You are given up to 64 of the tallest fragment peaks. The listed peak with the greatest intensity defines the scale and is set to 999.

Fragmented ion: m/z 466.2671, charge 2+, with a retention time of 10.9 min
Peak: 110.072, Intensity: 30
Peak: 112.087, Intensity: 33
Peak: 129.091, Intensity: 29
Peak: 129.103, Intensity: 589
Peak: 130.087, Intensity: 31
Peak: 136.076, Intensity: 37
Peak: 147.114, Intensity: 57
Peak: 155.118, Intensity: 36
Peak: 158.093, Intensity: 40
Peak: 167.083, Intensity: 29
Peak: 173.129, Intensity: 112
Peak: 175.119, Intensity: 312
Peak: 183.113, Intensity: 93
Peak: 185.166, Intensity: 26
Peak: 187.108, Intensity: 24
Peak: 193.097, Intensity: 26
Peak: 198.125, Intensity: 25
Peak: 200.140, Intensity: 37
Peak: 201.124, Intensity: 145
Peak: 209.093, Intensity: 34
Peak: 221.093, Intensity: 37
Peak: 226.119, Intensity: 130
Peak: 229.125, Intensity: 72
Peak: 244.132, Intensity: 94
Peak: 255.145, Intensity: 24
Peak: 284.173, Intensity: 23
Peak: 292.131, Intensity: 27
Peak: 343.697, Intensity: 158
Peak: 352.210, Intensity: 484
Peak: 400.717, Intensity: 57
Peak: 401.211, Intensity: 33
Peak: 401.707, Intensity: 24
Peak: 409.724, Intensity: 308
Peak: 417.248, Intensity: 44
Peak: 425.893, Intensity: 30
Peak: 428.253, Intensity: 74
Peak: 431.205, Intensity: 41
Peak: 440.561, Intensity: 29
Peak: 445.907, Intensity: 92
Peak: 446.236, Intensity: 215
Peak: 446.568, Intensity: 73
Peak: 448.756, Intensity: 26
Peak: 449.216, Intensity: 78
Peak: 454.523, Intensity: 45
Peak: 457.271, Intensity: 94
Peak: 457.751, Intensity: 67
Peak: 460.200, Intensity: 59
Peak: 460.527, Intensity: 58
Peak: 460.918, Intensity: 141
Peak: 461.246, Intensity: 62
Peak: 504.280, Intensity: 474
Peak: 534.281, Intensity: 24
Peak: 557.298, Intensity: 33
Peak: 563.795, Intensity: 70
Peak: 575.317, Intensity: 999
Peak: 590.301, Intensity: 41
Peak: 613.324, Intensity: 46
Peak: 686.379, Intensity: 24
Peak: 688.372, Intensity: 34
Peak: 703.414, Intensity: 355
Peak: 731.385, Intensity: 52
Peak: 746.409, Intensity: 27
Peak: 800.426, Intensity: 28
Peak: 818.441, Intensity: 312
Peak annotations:
175.119 → y1 +R
417.248 → y3 +LE
504.280 → y4 +S
575.317 → y5 +A
703.414 → y6 +K
352.210 → y6^2+
818.441 → y7 +D
409.724 → y7^2+
428.253 → b4
158.093 → y1-NH3
244.132 → y4-NH3^2+
343.697 → y6-NH3^2+
800.426 → y7-H2O
400.717 → y7-H2O^2+
401.211 → y7-NH3^2+
201.124 → a2
457.751 → prec-NH3^2+
200.140 → KA internal
112.087 → immonium R-NH3
Leading candidate: LDKASLER
Estimated confidence: very high, 99%
Chemical formula: C39H70N12O14; Explained intensity: 58%; Backbone bonds with an ion: 6 of 7

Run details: Proteins were cut into peptides with trypsin. Instrument: Orbitrap Exploris 480, HCD.